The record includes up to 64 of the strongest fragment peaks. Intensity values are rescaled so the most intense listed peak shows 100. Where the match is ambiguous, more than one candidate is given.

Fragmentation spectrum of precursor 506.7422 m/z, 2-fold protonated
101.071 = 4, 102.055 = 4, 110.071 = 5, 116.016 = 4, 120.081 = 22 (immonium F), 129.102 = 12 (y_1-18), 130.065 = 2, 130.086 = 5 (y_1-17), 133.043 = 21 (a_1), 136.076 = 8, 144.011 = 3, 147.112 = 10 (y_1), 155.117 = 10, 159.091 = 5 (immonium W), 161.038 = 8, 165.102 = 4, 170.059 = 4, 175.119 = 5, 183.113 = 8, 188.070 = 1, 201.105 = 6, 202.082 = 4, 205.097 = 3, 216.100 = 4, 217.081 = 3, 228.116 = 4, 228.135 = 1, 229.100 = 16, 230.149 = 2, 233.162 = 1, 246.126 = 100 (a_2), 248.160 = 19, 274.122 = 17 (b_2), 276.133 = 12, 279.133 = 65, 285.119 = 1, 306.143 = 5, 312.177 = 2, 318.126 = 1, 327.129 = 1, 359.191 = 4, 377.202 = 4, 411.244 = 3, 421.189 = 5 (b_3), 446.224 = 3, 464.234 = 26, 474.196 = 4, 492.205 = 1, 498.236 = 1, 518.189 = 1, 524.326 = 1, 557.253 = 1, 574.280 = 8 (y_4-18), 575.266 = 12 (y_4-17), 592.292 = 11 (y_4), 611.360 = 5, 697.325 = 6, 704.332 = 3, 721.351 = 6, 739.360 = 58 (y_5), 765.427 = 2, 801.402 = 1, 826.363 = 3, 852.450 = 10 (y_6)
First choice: C[Carbamidomethyl]LFC[Carbamidomethyl]VWK
Confidence: 98%
PTMs: carbamidomethylation on C1 and carbamidomethylation on C4
Formula: C47H69N11O10S2
Theoretical neutral mass: 1011.4670 Da
Share of listed intensity explained: 50%
Bond coverage: 4 of 6
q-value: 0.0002
Protein: UDP-glucuronosyltransferase 2B4 (UGT2B4, P06133)
Position in protein: 511-517
Protein's organism: Homo sapiens
Residues the ladder does not order: C4-W6

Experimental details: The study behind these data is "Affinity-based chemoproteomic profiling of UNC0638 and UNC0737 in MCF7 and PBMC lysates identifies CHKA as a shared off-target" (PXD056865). Sample organism: Homo sapiens. The sample: strain: peripheral blood mononuclear cells; material: whole cell lysate; extract: affinity pull-down on immobilised UNC0965 (biotinylated UNC0638). The protease here was trypsin. Instrument = Q Exactive. The software merged each recognised isotope cluster into one peak at charge 1.